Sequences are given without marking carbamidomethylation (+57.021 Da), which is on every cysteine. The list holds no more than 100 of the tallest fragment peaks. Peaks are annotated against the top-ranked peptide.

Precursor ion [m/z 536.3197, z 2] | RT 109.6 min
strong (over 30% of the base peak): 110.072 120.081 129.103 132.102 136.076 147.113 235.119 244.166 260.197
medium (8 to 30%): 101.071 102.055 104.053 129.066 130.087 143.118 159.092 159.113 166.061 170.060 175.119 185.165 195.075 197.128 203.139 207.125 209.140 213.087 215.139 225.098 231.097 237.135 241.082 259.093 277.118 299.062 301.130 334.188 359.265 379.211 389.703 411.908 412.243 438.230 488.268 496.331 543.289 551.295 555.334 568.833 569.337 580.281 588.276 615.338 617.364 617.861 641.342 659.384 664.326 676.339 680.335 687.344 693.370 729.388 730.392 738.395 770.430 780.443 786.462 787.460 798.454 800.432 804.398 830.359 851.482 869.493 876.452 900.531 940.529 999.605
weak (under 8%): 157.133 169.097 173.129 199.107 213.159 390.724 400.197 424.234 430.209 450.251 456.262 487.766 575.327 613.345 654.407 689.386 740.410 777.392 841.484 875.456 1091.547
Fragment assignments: 104.05 (immonium M), 132.10 (y_1+), 203.14 (y_2+), 390.72 (b_8-H2O++), 456.26 (b_4+), 555.33 (b_5+), 654.41 (b_6+), 780.44 (b_8-H2O+), 798.45 (b_8+), 851.48 (b_9-H2O+), 869.49 (b_9+), 940.53 (b_10+)
Best candidate: KPMVVVGSAAL (prob. 75%)
Observed mass: 1070.625 Da

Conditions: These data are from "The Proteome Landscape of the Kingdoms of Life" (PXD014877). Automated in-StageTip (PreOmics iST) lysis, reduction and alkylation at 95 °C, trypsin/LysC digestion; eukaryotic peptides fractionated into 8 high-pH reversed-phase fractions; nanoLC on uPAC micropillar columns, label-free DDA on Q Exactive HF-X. The sample: organism: Gallus gallus; fraction: high-pH fraction 7. Digestion protease: trypsin. The fragmentation method was HCD.